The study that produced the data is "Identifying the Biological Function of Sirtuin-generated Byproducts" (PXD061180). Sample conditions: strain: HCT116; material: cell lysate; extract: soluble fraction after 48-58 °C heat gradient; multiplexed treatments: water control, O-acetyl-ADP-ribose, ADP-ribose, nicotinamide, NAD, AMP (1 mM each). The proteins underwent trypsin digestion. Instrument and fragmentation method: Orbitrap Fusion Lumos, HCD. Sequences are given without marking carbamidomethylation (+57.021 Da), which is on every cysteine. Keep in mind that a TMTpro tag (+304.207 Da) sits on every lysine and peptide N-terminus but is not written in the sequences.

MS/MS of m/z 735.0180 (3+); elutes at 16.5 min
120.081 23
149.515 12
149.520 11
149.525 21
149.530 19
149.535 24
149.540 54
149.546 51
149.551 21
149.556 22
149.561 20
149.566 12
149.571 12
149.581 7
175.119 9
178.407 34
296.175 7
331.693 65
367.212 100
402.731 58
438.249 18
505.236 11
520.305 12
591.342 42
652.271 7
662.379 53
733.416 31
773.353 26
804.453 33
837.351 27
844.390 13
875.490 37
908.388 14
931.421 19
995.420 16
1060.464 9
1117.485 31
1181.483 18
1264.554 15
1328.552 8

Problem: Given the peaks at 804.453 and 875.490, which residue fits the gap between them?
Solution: The two peaks differ by 71.037; this matches alanine (A), residue mass 71.037.

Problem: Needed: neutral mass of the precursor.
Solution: The expression (m/z − 1.00728) × 3 evaluates to 2202.032 Da.

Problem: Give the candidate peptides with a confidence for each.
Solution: SGAAAAAAFGESAGQM[Oxidation]SNER - 99%

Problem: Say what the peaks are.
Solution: 120.081: Imm-F, 175.119: y1, 505.236: y4, 520.305: b3, 591.342: b4, 652.271: y5, 662.379: b5, 733.416: b6, 773.353: y7-CH4SO, 804.453: b7, 837.351: y7, 844.390: y8-CH4SO, 875.490: b8, 908.388: y8, 931.421: y9-CH4SO, 995.420: y9, 1060.464: y10-CH4SO, 1117.485: y11-CH4SO, 1181.483: y11, 1264.554: y12-CH4SO, 1328.552: y12

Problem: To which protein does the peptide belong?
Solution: Protein FAM177A1 (FAM177A1, Q8N128), residues 18 to 37.

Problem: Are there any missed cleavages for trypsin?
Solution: Zero.